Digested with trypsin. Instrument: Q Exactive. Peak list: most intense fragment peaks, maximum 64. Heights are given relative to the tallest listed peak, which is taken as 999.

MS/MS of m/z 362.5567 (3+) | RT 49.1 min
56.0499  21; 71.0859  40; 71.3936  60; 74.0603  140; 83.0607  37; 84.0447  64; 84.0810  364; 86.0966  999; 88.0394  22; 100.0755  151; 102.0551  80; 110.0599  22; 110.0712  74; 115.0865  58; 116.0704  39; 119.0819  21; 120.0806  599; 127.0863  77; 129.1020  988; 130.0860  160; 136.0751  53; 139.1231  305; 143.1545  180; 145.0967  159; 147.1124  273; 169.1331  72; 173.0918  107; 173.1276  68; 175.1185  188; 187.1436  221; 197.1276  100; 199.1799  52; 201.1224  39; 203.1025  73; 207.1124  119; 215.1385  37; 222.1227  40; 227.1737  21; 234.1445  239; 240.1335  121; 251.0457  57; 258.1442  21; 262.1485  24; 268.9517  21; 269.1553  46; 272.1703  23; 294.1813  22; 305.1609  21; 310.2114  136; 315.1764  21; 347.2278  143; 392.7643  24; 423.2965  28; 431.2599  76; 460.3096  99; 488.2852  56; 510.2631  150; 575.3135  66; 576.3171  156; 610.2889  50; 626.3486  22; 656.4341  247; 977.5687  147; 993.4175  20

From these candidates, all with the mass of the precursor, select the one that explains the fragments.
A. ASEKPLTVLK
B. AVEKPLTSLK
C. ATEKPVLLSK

It's C: ATEKPVLLSK.

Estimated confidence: 99%
Ions assigned:
86.10 Imm-L/I
129.10 y1-H2O
84.08 Imm-K-NH3
147.11 y1
656.43 y6
234.14 y2
130.09 y1-NH3
145.10 a2
347.23 y3
74.06 y1²⁺
310.21 PVL internal
173.09 b2
460.31 y4
102.06 Imm-E
84.04 Imm-E-H2O
423.30 PVLL internal
392.76 y7²⁺
626.35 b6
305.16 b6-NH3²⁺